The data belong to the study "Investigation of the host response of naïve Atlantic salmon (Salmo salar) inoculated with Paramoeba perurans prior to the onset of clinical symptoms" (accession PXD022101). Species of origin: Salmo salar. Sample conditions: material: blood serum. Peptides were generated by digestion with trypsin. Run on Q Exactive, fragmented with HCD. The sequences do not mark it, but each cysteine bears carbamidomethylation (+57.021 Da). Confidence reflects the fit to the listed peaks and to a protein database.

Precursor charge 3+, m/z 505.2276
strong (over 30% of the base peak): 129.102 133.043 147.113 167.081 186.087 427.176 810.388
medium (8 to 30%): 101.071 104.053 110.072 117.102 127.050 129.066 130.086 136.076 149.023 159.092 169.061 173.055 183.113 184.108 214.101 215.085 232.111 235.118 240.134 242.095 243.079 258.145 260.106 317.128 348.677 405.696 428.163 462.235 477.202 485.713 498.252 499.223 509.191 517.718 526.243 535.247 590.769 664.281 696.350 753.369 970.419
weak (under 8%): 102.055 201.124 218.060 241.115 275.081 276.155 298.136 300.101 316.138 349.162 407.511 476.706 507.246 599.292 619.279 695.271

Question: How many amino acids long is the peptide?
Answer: The peptide is 13 residues long.

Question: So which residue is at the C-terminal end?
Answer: K, that is, lysine.

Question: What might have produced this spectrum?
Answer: QMGQVCGGPHWEK
Confidence in the match: 99%

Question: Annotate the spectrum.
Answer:
ion	m/z
internal GQ	186.087
y1-H2O	129.102
immonium C(cam)	133.043
b4-H2O	427.176
y7	810.388
y1	147.113
y1-NH3	130.086
y8 2+	485.713
b2-NH3	243.079
b3	317.128
y3	462.235
y8	970.419
b5-H2O	526.243
a1	101.071
immonium H	110.072
y2-H2O	258.145
y9 2+	535.247
y8-NH3 2+	477.202
a2	232.111
b4-NH3	428.163
internal PH	235.118
y5	696.350
y7 2+	405.696
b10-H2O 2+	517.718
immonium M	104.053
immonium W	159.092
b2-H2O	242.095
y10-NH3 2+	590.769
prec-H2O 3+	499.223
b2	260.106
y5 2+	348.677
y6	753.369
y2	276.155
y11-NH3 2+	619.279
y8-H2O 2+	476.706
b3-NH3	300.101
y4	599.292
immonium E	102.055
internal CG	218.060
internal CGG	275.081
internal GGPH	349.162

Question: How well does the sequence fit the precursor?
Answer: We calculate m/z 505.2273, so the error is +0.5 ppm.

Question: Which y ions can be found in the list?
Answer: y1, y2, y3, y4, y5, y6, y7, y8 and y9.

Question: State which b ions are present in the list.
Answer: b2 and b3.

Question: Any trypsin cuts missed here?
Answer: Count: 0.